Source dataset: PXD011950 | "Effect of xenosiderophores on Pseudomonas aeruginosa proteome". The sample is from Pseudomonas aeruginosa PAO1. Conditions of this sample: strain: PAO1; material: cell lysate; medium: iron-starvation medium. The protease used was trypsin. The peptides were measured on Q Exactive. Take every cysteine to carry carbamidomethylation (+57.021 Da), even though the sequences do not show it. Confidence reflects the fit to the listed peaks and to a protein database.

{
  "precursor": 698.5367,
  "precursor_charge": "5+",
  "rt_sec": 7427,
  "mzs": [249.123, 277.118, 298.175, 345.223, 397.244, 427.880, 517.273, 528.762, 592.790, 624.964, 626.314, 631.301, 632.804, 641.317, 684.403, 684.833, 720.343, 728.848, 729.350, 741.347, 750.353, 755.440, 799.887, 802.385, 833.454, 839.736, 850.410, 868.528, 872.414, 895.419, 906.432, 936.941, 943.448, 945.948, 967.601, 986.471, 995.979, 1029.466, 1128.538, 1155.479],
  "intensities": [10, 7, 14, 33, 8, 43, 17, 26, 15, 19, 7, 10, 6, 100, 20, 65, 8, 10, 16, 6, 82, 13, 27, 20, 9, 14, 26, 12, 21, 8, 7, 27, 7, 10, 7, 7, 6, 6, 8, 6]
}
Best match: TPVVNN(+0.98)GGGHANHSLFWTVMSPQGGGRPDGDLGR (75%); alternatively TPVVN(+0.98)NGGGHANHSLFWTVMSPQGGGRPDGDLGR (10%)
Positional isomers that this scan does not fully resolve.
From protein: Superoxide dismutase [Mn] (sodA, P53652); Neutral mass: 3487.647 Da
Fragment annotation for the leading candidate: 345.223 is y3; 517.273 is y5; 729.350 is y7; 528.762 is y11²⁺; 592.790 is y12²⁺; 641.317 is y13²⁺; 427.880 is y13³⁺; 684.833 is y14²⁺; 750.353 is y15²⁺; 799.887 is y16²⁺; 850.410 is y17²⁺; 943.448 is y18²⁺; 298.175 is b3; 397.244 is b4; 626.314 is b6; 728.848 is b15²⁺; 802.385 is b16²⁺; 895.419 is b17²⁺; 945.948 is b18²⁺; 632.804 is y13-NH3²⁺; 741.347 is y15-H2O²⁺; 936.941 is b18-H2O²⁺; 986.471 is b19-H2O²⁺